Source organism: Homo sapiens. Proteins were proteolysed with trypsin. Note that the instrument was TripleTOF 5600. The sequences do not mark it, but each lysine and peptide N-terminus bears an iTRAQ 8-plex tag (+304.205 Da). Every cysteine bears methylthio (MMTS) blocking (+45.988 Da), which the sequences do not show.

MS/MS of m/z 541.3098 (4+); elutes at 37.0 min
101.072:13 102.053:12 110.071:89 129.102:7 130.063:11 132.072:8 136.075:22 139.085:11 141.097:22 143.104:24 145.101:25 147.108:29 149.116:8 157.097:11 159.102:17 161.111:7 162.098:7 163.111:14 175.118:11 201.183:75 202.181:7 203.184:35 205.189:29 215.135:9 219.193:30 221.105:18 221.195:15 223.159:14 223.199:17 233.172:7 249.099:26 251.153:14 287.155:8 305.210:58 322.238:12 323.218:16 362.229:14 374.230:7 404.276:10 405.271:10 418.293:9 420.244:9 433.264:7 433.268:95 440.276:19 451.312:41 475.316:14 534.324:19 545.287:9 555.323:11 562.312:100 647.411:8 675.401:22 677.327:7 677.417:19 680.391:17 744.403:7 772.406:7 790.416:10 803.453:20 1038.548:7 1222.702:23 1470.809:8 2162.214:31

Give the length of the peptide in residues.
12 residues in total.

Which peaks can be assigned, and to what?
451.312 = y(1) +K; 677.417 = y(3) +PE; 555.323 = y(6)²⁺ +FRE; 1222.702 = y(7) +L; 680.391 = y(8)²⁺ +H; 744.403 = y(9)²⁺ +Q; 433.268 = b(1) +Q; 562.312 = b(2) +E; 675.401 = b(3) +I; 803.453 = b(4) +Q; 1470.809 = y(9)-NH3; 545.287 = b(2)-NH3; 405.271 = a(1); 534.324 = a(2); 647.411 = a(3); 2162.214 = p; 101.072 = Q immonium; 102.053 = E immonium; 110.071 = H immonium; 305.210 = cleaved tag

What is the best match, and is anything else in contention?
QEIQHLFREPEK - 99%

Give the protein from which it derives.
Dolichyl-diphosphooligosaccharide--protein glycosyltransferase subunit 2 (RPN2, P04844), residues 524 to 535.

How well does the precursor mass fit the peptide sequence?
Error -0.2 ppm vs. calculated m/z 541.3099.

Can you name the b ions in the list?
b1, b2, b3 and b4.

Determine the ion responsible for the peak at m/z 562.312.
m/z 562.312, ion b(2), the first 2 residues (QE), charge 1+.